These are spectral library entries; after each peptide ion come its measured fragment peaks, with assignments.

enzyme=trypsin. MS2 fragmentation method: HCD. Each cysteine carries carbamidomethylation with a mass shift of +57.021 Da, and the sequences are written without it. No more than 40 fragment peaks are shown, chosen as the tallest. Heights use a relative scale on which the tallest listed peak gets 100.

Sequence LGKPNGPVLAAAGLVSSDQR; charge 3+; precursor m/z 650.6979
175.119 7 y1
178.319 9
185.128 8 int LA
186.123 17 int GK
200.103 9 int AAG
242.150 5 int AGL
271.140 15 int AAAG
303.177 54 y2
345.213 8
384.224 6
418.204 5 y3
438.769 5 b9(2+)
465.246 6 int PNGPV
474.287 11 b10(2+)
505.236 20 y4
578.330 7 int PNGPVL
592.268 100 y5
633.326 5
691.337 88 y6
731.393 8
763.446 26 b8
767.938 7
768.439 8
804.421 22 y7
834.482 11
861.442 99 y8
876.529 14 b9
905.520 7
916.472 5
932.478 40 y9
947.566 13 b10
976.557 5
1003.516 19 y10
1018.602 9 b11
1029.557 5
1033.578 5
1074.552 10 y11
1089.640 7 b12
1146.661 29 b13
1259.745 8 b14
Match confidence: highly likely
Alternatives: IGKPNGPVLAAAGLVSSDQR (less likely)

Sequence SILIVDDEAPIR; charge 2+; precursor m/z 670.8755
120.081 6
129.102 4
136.076 6
147.113 4
173.128 31 a2
175.119 5 y1
178.320 4
181.097 5
199.180 16 int IL-CO
201.123 44 b2
227.175 11 int IL
244.165 17
269.186 4
314.207 47 b3
334.176 5
368.229 5 y3-NH3
385.256 9 y3
427.292 8 b4
454.769 8
456.293 12 y4
585.335 14 y5
614.346 5
700.362 19 y6
700.435 5
707.314 5
771.472 10
815.389 53 y7
820.398 12
831.436 4
876.478 4
884.988 47
908.530 11
914.457 100 y8
919.466 7
938.541 7
952.564 6
1016.562 6
1027.541 45 y9
1064.620 4
1140.625 28 y10
Match confidence: almost certain

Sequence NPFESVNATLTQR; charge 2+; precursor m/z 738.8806
175.119 8 y1
178.319 9
184.108 11 a2
195.076 6 b2-NH3
212.103 16 b2
217.133 9 int PF-CO
245.128 9 int PF
249.123 6 int FE-CO
255.113 4
277.118 6 int FE
300.134 5
303.178 5 y2
341.161 16 b3-H2O
342.145 22 b3-NH3
359.171 24 b3
374.171 13 int PFE
404.225 14 y3
471.188 10 b4-NH3
488.214 13 b4
517.309 12 y4
540.209 6
557.236 7 b5-H2O
558.219 5 b5-NH3
575.246 6 b5
618.357 24 y5
656.304 5 b6-H2O
681.854 15 y12(2+)
689.394 26 y6
721.359 8
729.870 8 p-H2O(2+)
730.369 8 p-NH3(2+)
786.412 5 y7-NH3
803.437 82 y7
902.505 37 y8
972.514 5 y9-NH3
989.537 100 y9
1100.569 12 y10-H2O
1118.579 83 y10
1220.593 5
1265.647 36 y11
Match confidence: highly likely

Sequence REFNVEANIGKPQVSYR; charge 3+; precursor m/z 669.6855
175.119 4 y1
178.318 21
186.123 18 int GK
228.134 3 int NI
372.260 3
375.200 10 y6(2+)
388.190 4 b6(2+)
425.214 4 y3
467.758 3 y8(2+)
547.261 5 b4
616.841 3 y11(2+)
621.818 3
646.330 10 b5
652.341 4 y5
661.322 3
664.011 5 p-NH3(3+)
664.344 7 p-NH3(3+) iso1
697.423 3
749.393 100 y6
764.392 7
775.372 17 b6
810.507 4
846.409 16 b7
877.487 5 y7
885.513 5
920.483 10
932.456 3 a8
934.509 31 y8
960.452 39 b8
1009.455 3
1024.547 3
1037.633 5
1045.541 13 a9
1047.592 3 y9
1073.536 12 b9
1095.585 3
1113.531 5 b10-NH3
1130.557 18 b10
1232.589 4
1258.652 5 b11
Match confidence: almost certain

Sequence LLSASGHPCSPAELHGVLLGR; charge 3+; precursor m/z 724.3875
175.119 9 y1
178.319 22
199.180 60 a2
227.175 26 b2
258.090 10 int PC
345.123 9 int PCS
376.232 48 y7(2+)
412.194 15
432.774 16 y8(2+)
440.189 23
458.308 17 y4
557.376 12 y5
581.341 10 y11(2+)
614.398 100 y6
624.856 10 y12(2+)
638.362 26 a7
648.995 27 y19(3+)
666.357 34 b7
686.690 12 y20(3+)
687.024 18 y20(3+) iso1
714.846 9
715.347 19
718.378 10 p-H2O(3+)
751.457 63 y7
753.398 82 y14(2+)
850.438 9 y16(2+)
864.541 19 y8
893.954 18 y17(2+)
929.472 10 y18(2+)
972.988 96 y19(2+)
993.582 8 y9
1020.491 8
1029.530 14 y20(2+)
1081.435 9
1134.516 11
1161.672 27 y11
1248.704 18 y12
1307.602 39 b13
1420.685 32 b14
1505.786 35 y14
Match confidence: almost certain